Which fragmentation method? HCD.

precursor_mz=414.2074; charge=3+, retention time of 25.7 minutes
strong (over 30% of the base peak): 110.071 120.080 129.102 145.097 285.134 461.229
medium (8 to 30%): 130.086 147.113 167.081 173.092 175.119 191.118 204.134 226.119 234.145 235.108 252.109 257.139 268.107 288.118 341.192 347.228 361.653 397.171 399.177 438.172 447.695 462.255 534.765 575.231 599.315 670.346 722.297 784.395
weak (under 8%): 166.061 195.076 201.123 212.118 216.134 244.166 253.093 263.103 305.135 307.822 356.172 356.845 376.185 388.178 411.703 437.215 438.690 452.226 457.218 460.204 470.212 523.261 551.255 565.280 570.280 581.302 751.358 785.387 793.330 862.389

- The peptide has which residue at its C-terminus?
  The residue is lysine (K).

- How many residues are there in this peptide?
  It has 11 residues.

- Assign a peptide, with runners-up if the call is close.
  1) TAFHNAHDLSK [confident]

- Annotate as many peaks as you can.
  imm H 110.071, imm F 120.080, y1-18 129.102, y1-17 130.086, a2 145.097, y1 147.113, b2 173.092, internal LS 201.123, y2-18 216.134, y2 234.145, internal HN 252.109, internal HD 253.093, internal FH-28 257.139, internal FH 285.134, y8^3+ 307.822, y3 347.228, internal AFH 356.172, y9^3+ 356.845, internal FHN 399.177, internal AHDL 437.215, internal NAHD 438.172, b8-18^2+ 438.690, b8^2+ 447.695, y8-18^2+ 452.226, b4 457.218, internal HNAH 460.204, y8^2+ 461.229, y4 462.255, internal AFHN 470.212, y9^2+ 534.765, y10^2+ 570.280, y5-18 581.302, y5 599.315, y6 670.346, y7 784.395